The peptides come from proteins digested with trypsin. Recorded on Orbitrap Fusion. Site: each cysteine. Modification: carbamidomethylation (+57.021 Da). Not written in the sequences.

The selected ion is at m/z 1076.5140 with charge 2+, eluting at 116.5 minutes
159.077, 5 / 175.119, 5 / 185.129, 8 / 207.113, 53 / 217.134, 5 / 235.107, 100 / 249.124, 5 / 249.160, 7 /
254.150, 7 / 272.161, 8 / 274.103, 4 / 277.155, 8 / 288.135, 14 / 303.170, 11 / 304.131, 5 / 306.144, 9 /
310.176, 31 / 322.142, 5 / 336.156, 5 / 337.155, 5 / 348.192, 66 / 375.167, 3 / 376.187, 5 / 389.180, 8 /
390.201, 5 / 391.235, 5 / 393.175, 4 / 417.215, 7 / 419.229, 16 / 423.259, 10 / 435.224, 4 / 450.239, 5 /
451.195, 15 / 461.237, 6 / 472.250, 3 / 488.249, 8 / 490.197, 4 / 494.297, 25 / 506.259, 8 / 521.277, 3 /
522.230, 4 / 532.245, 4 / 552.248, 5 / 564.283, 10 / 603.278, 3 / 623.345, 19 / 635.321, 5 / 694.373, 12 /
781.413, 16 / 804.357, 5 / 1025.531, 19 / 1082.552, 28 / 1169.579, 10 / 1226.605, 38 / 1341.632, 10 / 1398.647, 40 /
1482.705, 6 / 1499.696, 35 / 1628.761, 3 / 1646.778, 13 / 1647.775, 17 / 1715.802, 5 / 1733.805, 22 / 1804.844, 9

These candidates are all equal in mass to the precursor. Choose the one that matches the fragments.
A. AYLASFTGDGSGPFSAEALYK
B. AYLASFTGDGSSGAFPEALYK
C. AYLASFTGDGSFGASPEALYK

A. Matched b and y ions by option: 20 for A, 17 for B and 17 for C.

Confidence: almost certain
Ions assigned: int. AS = 159.08, int. LA = 185.13, a2 = 207.11, b2 = 235.11, int. FT = 249.12, int. YL-CO = 249.16, int. LAS-H2O = 254.15, int. LAS = 272.16, int. TGD = 274.10, int. YL = 277.16, int. ASF-H2O = 288.14, int. ASF = 306.14, y2 = 310.18, int. SFT = 336.16, b3 = 348.19, int. SGPF = 389.18, a4 = 391.24, int. SFTG = 393.18, b4 = 419.23, y3 = 423.26, int. YLAS = 435.22, b5-H2O = 488.25, y4 = 494.30, b5 = 506.26, int. PFSAEA = 603.28, y5 = 623.35, b6-H2O = 635.32, y6 = 694.37, y7 = 781.41, y9 = 1025.53, y10 = 1082.55, y11 = 1169.58, y12 = 1226.61, y13 = 1341.63, y14 = 1398.65, y15 = 1499.70, y16-H2O = 1628.76, y16 = 1646.78, y16 isotope = 1647.78, y17-H2O = 1715.80, y17 = 1733.81, y18 = 1804.84